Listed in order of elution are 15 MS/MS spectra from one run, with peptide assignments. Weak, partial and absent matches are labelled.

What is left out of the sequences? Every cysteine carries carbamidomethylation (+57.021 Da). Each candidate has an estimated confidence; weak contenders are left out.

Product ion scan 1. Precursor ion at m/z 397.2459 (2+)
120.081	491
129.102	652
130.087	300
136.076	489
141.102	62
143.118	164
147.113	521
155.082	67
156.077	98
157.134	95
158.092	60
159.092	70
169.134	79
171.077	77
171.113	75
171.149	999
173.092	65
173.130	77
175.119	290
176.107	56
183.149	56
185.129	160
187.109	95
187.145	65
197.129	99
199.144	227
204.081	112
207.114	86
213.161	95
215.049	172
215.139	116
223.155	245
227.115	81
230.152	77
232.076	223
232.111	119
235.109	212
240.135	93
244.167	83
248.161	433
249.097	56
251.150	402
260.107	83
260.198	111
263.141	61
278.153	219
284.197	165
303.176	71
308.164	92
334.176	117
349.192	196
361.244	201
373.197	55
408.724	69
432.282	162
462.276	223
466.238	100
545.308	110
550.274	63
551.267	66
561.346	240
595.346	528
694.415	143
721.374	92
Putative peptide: VVYALTK
Confidence in the match: firm
Modifications: none
Calculated monoisotopic mass: 792.4745 Da
Precursor mass error: +3.4 ppm
Precursor neutral mass: 792.477 Da
Assigned peaks:
ion	m/z
y1-H2O	129.102
y1-NH3	130.087
immonium Y	136.076
y1	147.113
a2	171.149
b2	199.144
y2-H2O	230.152
y2	248.161
int VYA	334.176
y3	361.244
y4	432.282
y5	595.346
y6	694.415

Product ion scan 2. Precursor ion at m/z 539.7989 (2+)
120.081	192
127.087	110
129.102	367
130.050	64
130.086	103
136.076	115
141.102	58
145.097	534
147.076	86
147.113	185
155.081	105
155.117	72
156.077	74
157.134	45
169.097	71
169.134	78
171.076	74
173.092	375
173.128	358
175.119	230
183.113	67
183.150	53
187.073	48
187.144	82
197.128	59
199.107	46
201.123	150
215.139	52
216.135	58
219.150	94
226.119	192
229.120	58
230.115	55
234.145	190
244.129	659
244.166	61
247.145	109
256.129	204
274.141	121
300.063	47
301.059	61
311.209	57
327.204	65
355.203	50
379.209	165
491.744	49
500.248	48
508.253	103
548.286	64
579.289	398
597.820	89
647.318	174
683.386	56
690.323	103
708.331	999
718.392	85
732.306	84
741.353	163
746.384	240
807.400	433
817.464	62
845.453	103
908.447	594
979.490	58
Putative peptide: REDVFVVSK
Confidence in the match: good
Modifications: none
Calculated monoisotopic mass: 1077.5819 Da
Precursor mass error: +1.3 ppm
Precursor neutral mass: 1077.583 Da
Assigned peaks:
ion	m/z
immonium F	120.081
y1-H2O	129.102
y1-NH3	130.086
y1	147.113
y2-H2O	216.135
y2	234.145
b4	500.248
b5	647.318
a6	718.392
b6	746.384
a7	817.464
b7	845.453

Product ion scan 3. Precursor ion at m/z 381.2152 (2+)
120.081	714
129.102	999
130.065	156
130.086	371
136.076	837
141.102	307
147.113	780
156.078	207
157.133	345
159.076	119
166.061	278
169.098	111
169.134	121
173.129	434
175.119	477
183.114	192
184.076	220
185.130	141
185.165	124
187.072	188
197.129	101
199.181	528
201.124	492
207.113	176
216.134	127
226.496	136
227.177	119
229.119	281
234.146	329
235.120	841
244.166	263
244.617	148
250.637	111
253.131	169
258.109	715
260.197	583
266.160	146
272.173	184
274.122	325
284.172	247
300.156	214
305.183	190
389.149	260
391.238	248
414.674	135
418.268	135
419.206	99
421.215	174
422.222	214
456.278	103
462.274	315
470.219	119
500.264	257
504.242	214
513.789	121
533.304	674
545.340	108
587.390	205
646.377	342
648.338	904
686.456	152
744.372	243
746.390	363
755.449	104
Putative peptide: IDAAMLK
Confidence in the match: good
Modifications: none
Calculated monoisotopic mass: 760.4153 Da
Precursor mass error: +0.7 ppm
Precursor neutral mass: 760.416 Da
Assigned peaks:
ion	m/z
y1-H2O	129.102
y1-NH3	130.086
y1	147.113
a2	201.124
b2	229.119
int DAA	258.109
y2	260.197
int AAM	274.122
b3	300.156
int DAAM	389.149
y3	391.238
y4	462.274
y6	648.338

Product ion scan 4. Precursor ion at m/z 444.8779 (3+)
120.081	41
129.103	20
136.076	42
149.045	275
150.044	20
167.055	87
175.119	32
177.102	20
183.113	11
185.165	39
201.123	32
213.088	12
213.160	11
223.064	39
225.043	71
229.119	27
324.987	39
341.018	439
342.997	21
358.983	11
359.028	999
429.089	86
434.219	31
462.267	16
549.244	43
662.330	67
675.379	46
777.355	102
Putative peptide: unknown
Precursor neutral mass: 1331.612 Da

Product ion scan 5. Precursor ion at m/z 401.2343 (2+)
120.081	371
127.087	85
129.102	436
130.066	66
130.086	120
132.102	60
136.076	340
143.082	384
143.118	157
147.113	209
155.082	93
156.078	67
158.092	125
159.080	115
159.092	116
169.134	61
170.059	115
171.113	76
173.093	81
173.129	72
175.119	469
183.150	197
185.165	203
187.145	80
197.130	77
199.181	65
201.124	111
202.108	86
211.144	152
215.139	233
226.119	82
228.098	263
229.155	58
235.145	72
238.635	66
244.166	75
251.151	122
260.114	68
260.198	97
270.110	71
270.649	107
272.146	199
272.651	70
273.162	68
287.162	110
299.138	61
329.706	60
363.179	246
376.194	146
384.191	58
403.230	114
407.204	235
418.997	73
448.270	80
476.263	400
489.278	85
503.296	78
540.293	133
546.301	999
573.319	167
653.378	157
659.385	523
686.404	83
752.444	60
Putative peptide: no confident match
Precursor neutral mass: 800.454 Da

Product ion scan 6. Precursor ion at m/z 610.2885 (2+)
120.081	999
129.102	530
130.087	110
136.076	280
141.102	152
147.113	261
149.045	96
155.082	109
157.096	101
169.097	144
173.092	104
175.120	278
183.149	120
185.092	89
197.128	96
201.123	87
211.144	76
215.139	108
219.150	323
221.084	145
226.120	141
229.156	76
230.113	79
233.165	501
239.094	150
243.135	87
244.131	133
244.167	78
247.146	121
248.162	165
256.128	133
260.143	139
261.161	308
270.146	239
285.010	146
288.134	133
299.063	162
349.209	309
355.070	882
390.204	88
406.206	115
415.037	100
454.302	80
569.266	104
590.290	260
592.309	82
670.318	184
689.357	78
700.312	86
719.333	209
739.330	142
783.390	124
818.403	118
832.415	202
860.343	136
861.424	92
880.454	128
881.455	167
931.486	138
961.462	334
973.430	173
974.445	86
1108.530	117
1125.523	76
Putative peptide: FVICSTDYSK
Confidence in the match: tentative
Other possibilities: FVLCSTDYSK - tentative
These differ only by I and L, which have the same mass.
Precursor neutral mass: 1218.562 Da
Assigned peaks (best match):
ion	m/z
immonium F	120.081
y1-H2O	129.102
y1-NH3	130.087
immonium Y	136.076
y1	147.113
a2	219.150
b2	247.146
y6	700.312
y7	860.343
y8	973.430

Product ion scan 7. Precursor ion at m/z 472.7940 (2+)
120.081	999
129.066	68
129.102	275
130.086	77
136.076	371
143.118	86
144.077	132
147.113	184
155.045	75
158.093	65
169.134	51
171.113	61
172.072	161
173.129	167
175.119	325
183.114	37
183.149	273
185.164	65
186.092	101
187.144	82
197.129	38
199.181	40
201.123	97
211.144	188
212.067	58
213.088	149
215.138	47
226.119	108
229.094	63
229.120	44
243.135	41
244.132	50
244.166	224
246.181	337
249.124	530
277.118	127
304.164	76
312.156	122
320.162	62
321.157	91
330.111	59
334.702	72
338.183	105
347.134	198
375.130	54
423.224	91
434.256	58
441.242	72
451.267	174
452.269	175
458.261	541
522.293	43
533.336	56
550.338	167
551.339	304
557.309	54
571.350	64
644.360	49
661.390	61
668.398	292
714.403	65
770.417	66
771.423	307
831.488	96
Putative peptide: LGIQVLSSK
Confidence in the match: good
Modifications: none
Calculated monoisotopic mass: 943.5702 Da
Precursor mass error: +3.4 ppm
Precursor neutral mass: 943.573 Da
Assigned peaks:
ion	m/z
y1-H2O	129.102
y1-NH3	130.086
a2	143.118
y1	147.113
b2	171.113
y4	434.256
y5	533.336
y6-NH3	644.360
y6	661.390
y8	831.488

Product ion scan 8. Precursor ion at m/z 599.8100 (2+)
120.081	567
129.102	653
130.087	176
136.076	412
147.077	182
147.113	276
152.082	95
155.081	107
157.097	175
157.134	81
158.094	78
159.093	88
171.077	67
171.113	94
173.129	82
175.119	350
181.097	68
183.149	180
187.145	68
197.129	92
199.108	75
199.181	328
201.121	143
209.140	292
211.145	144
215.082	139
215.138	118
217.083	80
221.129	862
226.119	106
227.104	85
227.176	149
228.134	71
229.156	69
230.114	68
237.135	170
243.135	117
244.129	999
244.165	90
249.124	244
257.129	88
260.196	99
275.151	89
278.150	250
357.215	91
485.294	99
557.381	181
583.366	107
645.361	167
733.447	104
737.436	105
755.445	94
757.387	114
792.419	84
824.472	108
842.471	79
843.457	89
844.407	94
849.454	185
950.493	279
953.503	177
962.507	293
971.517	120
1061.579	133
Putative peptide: TFTGFGAQEIK
Confidence in the match: good
Modifications: none
Calculated monoisotopic mass: 1197.6030 Da
Precursor mass error: +2.0 ppm
Precursor neutral mass: 1197.605 Da
Assigned peaks:
ion	m/z
immonium F	120.081
y1-H2O	129.102
y1-NH3	130.087
y1	147.113
a2	221.129
b2	249.124
y2	260.196
y6	645.361
y7	792.419
y8	849.454
y9	950.493

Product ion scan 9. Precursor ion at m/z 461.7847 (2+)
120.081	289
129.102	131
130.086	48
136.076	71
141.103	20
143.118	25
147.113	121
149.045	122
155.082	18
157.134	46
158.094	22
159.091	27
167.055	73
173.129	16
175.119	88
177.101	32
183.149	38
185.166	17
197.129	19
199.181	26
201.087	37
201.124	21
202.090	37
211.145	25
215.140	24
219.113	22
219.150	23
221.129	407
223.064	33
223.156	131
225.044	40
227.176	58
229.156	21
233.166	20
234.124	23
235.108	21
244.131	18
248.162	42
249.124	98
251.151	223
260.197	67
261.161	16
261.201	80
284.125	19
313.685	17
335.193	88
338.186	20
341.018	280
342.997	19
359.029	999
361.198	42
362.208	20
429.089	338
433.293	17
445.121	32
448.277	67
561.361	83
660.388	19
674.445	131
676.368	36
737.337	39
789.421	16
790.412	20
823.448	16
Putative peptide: TLFSTLLK
Confidence in the match: speculative
Precursor neutral mass: 921.555 Da
Assigned peaks:
ion	m/z
immonium F	120.081
y1-H2O	129.102
y1-NH3	130.086
y1	147.113
b2-H2O	197.129
b2	215.140
y4-NH3 2+	229.156
y2	260.197
b3	362.208
y5	561.361

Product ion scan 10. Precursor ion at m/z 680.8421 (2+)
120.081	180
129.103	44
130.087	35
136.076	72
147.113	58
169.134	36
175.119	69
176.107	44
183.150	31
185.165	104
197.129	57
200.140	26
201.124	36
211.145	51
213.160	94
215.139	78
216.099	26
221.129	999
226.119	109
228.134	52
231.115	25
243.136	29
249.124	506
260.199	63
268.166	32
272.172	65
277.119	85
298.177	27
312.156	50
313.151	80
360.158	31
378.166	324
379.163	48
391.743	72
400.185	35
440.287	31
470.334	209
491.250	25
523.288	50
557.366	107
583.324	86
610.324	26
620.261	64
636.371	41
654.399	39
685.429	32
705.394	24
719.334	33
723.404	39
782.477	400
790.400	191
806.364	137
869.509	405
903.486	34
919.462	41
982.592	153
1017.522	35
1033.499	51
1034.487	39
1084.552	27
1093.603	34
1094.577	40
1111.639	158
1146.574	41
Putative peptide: AGNTNLPQWGFR
Confidence in the match: tentative
Precursor neutral mass: 1359.670 Da
Assigned peaks:
ion	m/z
immonium F	120.081
y1	175.119
y6	790.400
y7	903.486
y8	1017.522

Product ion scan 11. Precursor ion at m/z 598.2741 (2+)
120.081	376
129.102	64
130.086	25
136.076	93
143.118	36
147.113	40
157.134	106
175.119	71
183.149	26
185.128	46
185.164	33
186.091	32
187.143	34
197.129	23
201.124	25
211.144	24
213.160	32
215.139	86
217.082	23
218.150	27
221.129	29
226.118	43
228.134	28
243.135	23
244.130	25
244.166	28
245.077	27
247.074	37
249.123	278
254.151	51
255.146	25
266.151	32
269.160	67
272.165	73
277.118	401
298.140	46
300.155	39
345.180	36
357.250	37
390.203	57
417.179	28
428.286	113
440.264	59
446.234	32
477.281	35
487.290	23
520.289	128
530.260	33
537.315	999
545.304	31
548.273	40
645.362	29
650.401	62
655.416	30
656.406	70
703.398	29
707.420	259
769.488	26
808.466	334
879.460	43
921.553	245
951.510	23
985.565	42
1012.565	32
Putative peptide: no reliable match
Precursor neutral mass: 1194.534 Da

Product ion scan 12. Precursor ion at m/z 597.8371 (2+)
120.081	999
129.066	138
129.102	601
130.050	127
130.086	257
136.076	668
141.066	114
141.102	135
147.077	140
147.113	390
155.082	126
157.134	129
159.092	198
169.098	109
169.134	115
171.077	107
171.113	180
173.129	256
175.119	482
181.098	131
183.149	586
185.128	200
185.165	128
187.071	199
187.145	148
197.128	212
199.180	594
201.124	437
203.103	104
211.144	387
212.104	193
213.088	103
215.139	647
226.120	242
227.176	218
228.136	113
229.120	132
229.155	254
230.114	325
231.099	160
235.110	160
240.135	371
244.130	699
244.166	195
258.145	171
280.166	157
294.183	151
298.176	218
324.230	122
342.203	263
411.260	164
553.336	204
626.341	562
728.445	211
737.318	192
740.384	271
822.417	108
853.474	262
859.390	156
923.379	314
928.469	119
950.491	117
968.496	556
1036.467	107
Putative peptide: LIDINPWAPR
Confidence in the match: fair
Precursor neutral mass: 1193.660 Da
Assigned peaks:
ion	m/z
immonium W	159.092
y1	175.119
a2	199.180
b2	227.176
b3	342.203
y5	626.341
y6	740.384
y7	853.474
y8-H2O	950.491
y8	968.496

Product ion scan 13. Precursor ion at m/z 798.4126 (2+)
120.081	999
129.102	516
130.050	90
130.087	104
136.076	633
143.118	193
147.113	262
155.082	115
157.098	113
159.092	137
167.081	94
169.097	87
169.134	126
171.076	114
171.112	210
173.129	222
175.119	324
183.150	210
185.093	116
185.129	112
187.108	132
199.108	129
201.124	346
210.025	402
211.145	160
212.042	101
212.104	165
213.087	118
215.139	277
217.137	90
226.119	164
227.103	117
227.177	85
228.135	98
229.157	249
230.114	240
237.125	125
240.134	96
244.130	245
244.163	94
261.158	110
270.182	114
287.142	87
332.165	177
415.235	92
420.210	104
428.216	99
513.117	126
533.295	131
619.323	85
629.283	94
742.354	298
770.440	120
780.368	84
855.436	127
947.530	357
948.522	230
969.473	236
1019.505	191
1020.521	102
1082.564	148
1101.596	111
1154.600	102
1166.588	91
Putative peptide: SLMVAM[Oxidation]PFAVIGSEK
Confidence in the match: good
Modifications: oxidation on M6
Calculated monoisotopic mass: 1594.8099 Da
Precursor mass error: +0.5 ppm
Precursor neutral mass: 1594.811 Da
Assigned peaks:
ion	m/z
immonium F	120.081
y1-H2O	129.102
y1-NH3	130.087
y1	147.113
a2	173.129
b2	201.124
int VIG	270.182
b3	332.165
int PFAV	415.235
y4	420.210
y5	533.295
y9	947.530
y11-CH4SO	1101.596

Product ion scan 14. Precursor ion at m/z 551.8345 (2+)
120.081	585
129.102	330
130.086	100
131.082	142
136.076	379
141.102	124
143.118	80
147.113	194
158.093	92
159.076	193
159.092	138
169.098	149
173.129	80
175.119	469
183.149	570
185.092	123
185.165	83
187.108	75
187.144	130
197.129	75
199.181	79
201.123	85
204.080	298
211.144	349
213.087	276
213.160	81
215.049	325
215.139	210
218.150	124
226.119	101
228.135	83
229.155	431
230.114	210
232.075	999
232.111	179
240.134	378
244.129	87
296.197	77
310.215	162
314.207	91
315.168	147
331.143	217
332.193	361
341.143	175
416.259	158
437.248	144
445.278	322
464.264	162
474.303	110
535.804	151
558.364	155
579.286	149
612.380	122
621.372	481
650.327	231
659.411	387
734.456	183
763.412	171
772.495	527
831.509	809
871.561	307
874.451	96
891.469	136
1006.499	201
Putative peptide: SALPIFLSVR
Confidence in the match: good
Modifications: none
Calculated monoisotopic mass: 1101.6546 Da
Precursor mass error: -0.2 ppm
Precursor neutral mass: 1101.654 Da
Assigned peaks:
ion	m/z
immonium F	120.081
a2	131.082
y1-NH3	158.093
b2	159.076
y1	175.119
y7 2+	416.259
y4	474.303
y5	621.372
y6	734.456
y7	831.509

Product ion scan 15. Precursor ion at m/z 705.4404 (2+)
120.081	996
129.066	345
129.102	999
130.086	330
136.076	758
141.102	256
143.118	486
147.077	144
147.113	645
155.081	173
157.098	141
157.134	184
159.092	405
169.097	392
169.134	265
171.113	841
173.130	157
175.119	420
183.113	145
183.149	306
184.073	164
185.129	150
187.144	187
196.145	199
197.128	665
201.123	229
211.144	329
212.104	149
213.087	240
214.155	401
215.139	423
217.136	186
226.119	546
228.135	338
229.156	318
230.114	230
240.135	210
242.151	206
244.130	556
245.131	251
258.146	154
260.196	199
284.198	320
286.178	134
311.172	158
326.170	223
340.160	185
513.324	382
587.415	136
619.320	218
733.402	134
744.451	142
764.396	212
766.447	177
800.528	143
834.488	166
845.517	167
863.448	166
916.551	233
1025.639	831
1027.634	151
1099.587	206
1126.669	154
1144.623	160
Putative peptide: VALTPQNVTLLLK
Confidence in the match: good
Modifications: none
Calculated monoisotopic mass: 1408.8654 Da
Precursor mass error: +0.6 ppm
Precursor neutral mass: 1408.866 Da
Assigned peaks:
ion	m/z
y1-H2O	129.102
y1-NH3	130.086
a2	143.118
y1	147.113
b2	171.113
y2	260.196
b3	284.198
int ALT	286.178
int PQN	340.160
y9 2+	513.324
y5	587.415
y7	800.528
y9	1025.639

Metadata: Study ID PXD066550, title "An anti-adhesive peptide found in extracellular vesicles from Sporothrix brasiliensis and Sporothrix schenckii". This one is from Sporothrix sp. Extracellular vesicles were isolated from two sporotrichosis agents, Sporothrix brasiliensis and Sporothrix schenckii, grown on solid medium, and their protein cargo was characterised by label-free proteomics to find shared and species-specific components. Three biological replicates per species were run, mostly in technical duplicate. Proteolytic enzyme: trypsin. Spectra were recorded on Orbitrap Exploris 480 using HCD fragmentation.